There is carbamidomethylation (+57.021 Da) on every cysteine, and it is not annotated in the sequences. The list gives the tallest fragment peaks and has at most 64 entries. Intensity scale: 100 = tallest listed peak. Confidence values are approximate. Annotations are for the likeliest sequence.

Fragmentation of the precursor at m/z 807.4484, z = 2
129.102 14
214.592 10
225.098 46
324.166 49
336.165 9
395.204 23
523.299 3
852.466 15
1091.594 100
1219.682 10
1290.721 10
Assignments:
* 852.466 = y9
* 1091.594 = y12 +PAA
* 1219.682 = y13 +K
* 1290.721 = y14 +A
* 225.098 = b2 +SH
* 324.166 = b3 +V
* 395.204 = b4 +A
* 523.299 = b5 +K
Proposed peptide: SHVAKPAAPAAPAAAQR
Estimated confidence: 90%
Mods: none
Calculated monoisotopic mass: 1612.8798 Da
Backbone bonds with an ion: 5 of 16
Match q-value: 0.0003
Observed mass: 1612.882 Da

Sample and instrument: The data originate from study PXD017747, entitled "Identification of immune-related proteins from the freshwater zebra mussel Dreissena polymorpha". The origin of the sample is Dreissena polymorpha. The sample was digested using trypsin. Which instrument? Q Exactive HF.